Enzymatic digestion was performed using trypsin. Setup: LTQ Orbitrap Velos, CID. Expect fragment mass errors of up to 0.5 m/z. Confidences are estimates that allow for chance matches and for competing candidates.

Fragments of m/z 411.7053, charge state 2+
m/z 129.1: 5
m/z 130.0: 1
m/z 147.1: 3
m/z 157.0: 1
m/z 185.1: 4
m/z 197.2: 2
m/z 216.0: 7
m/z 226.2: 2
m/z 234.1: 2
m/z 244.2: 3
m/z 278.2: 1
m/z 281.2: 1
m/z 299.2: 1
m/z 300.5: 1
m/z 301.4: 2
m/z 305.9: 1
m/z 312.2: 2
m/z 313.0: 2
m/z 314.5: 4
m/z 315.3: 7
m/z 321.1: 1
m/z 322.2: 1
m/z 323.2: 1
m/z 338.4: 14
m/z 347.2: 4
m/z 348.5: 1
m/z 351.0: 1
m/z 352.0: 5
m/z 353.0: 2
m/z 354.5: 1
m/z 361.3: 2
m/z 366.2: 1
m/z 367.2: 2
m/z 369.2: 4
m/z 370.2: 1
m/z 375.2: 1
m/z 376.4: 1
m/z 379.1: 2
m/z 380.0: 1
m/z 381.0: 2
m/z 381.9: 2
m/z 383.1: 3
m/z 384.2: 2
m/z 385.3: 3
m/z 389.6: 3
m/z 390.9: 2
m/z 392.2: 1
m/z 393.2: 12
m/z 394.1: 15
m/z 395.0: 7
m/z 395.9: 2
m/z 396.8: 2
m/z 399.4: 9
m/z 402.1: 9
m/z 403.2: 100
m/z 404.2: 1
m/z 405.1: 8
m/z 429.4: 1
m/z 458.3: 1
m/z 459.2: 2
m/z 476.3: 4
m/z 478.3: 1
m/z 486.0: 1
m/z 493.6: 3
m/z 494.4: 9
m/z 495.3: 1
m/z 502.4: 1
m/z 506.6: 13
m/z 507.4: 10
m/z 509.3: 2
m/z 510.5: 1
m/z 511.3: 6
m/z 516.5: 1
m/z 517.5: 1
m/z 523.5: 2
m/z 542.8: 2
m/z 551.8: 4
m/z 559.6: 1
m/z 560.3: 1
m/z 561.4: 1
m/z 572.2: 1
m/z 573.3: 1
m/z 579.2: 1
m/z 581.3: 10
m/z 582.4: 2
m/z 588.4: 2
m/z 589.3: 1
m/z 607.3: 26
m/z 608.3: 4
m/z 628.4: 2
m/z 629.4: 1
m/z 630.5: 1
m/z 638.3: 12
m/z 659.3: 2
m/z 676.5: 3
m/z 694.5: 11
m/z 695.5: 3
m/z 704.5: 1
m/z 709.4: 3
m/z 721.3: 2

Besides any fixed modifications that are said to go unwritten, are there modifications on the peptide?
No, none to report.

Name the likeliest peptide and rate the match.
{"TNMELSK": "confident, 98%"}

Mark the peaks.
607.3 -> y5; 216.0 -> b2; 129.1 -> y1-H2O; 608.3 -> y5 M+1; 147.1 -> y1; 234.1 -> y2; 721.3 -> y6

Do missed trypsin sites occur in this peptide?
No missed sites.

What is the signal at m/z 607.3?
m/z: 607.3 | Ion: y5 | Description: the last 5 residues (MELSK), charge 1+